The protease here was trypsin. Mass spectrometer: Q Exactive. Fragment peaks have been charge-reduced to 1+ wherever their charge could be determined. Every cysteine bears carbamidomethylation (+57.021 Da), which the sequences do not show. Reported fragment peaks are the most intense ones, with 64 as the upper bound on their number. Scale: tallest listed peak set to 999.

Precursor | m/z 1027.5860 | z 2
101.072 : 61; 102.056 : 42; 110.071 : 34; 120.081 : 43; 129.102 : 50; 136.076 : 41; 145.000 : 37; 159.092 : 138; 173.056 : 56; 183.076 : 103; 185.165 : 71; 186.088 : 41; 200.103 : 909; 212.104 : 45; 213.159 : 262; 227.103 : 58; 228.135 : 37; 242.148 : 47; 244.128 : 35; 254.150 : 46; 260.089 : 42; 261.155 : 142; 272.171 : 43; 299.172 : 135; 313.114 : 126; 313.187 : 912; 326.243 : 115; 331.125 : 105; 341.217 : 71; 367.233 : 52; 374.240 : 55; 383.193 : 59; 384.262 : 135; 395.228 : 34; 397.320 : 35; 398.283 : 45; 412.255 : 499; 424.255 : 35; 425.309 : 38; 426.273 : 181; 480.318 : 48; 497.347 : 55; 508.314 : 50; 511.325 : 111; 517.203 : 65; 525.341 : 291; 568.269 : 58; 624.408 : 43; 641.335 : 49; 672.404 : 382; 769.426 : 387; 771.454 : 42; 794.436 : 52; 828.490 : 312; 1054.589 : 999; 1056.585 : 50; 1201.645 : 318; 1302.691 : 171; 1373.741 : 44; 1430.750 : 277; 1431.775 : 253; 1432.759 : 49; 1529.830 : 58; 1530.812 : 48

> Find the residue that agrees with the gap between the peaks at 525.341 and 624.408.
Between the peaks lies a gap of 99.067, matching valine (V), for which the residue mass is 99.068.

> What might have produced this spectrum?
1. AQLVLVGATFPEGVGQLLNK - 99%

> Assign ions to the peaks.
y10	1054.589
b3	313.187
b2	200.103
b4	412.255
y6	672.404
y8	828.490
b5	525.341
y14	1430.750
int LV	213.159
y2	261.155
a4	384.262
int GQL	299.172
int LVL	326.243
b2-NH3	183.076
int LV-CO	185.165
int QLV	341.217
imm(Q)	101.072
int PEGV	383.193
y15	1529.830
int PEGVGQ	568.269
int PE	227.103
a5	497.347
y3	374.240
b5-NH3	508.314
y1-H2O	129.102
int QL	242.148
y13	1373.741
b6	624.408
imm(F)	120.081
imm(E)	102.056
int GQ	186.088
int LVLV	425.309
int LN	228.135
y2-NH3	244.128
b4-NH3	395.228

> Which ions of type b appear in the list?
b2, b3, b4, b5 and b6.

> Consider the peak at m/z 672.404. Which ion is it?
The peak at m/z 672.404 is the ion y6, which here means the last 6 residues (GQLLNK), charge 1+.

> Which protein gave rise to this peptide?
Probable ATP-dependent RNA helicase DDX28 (DDX28, Q9NUL7), residues 324 to 343.